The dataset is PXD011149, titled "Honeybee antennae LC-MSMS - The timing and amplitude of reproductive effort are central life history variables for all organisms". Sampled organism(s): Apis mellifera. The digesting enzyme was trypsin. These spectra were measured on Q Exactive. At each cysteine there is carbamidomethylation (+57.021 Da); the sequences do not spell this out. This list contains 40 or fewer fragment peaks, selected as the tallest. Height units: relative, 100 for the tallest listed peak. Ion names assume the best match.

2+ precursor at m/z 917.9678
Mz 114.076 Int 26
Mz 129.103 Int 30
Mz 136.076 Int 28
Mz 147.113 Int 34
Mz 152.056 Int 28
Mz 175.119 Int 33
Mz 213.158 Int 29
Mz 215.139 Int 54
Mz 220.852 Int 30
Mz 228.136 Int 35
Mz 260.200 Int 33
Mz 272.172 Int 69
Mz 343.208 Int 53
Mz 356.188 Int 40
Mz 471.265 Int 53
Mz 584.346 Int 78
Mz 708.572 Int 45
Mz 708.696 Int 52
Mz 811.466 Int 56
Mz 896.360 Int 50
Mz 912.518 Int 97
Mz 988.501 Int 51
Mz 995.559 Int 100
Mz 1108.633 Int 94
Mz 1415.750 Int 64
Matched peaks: [(175.119, "y1"), (272.172, "y2"), (343.208, "y3"), (471.265, "y4"), (584.346, "y5"), (811.466, "y7"), (912.518, "y8"), (228.136, "b2"), (356.188, "b3"), (995.559, "y9-CH4SO"), (213.158, "internal VI")]
Potential peptides:
  LNQCFLM[Oxidation]TQVIQAPR (confident, 99%)
Monoisotopic mass: 1833.9230 Da | Error: -1.0 ppm | Intensity explained: 51% | Cleavages seen: 9 of 14 | Source protein: Uncharacterized protein LOC725439 (LOC725439, A0A7M7IGK5) | Position in protein: 353-367 | Taxon: Apis mellifera | Neutral mass: 1833.921 Da